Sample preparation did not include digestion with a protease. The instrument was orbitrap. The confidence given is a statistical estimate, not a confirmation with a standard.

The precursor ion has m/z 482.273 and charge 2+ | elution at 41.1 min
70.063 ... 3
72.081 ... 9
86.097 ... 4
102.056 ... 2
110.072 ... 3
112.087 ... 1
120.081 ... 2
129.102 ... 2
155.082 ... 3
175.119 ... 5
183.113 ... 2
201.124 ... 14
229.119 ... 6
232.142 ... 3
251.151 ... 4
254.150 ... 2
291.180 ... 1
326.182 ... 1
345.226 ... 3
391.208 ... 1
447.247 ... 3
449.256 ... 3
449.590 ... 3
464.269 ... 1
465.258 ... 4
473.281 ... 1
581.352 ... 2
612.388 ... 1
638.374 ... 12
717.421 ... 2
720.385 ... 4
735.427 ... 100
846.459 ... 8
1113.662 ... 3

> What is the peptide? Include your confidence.
1. VEPGVHLGR (confidence 0.99)

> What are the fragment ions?
m/z 72.081: imm V
m/z 86.097: imm L/I
m/z 102.056: imm E
m/z 110.072: imm H
m/z 112.087: imm R-NH3
m/z 155.082: int. PG
m/z 175.119: y1
m/z 201.124: a2
m/z 229.119: b2
m/z 232.142: y2
m/z 251.151: int. HL
m/z 254.150: int. PGV
m/z 291.180: y5++
m/z 345.226: y3
m/z 391.208: int. PGVH
m/z 465.258: y4-NH3
m/z 581.352: y5
m/z 638.374: y6
m/z 735.427: y7
m/z 846.459: y8-H2O

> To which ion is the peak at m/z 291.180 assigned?
The ion observed at m/z 291.180 is y5++. It represents the last 5 residues (VHLGR), charge 2+.